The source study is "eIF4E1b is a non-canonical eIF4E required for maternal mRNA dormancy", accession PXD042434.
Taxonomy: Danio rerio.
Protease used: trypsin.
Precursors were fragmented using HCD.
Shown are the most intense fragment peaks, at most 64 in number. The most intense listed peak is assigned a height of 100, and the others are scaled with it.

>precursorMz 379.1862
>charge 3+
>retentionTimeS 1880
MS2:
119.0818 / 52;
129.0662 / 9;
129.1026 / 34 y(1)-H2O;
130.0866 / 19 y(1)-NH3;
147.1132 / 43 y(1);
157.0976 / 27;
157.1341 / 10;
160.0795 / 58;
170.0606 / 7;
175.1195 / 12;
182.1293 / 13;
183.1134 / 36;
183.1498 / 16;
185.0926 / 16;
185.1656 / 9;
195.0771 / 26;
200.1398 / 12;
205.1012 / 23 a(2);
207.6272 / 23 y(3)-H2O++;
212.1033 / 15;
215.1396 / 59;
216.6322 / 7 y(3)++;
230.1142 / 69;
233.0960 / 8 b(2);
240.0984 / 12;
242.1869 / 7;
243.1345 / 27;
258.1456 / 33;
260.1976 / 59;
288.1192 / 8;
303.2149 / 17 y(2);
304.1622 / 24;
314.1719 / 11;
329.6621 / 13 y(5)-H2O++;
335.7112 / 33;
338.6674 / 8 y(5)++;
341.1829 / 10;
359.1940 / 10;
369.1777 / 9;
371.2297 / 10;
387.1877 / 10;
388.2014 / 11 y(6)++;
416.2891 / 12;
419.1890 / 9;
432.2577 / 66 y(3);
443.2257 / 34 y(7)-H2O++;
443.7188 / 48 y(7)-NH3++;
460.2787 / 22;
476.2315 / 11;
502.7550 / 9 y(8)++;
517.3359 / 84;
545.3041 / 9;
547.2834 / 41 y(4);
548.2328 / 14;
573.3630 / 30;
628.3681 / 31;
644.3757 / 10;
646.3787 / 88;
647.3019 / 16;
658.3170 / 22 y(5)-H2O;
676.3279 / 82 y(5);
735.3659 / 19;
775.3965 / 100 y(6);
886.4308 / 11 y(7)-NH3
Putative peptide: MTQVEDERK [confident]
Formula: C45H78N14O18S
Calculated monoisotopic mass: 1134.5339 Da
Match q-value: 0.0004
From protein: Myosin-11a isoform X1 (myh11a, A0A8M9QFE6)
Termini: one end was not made by the enzyme
Order not shown by the fragments: none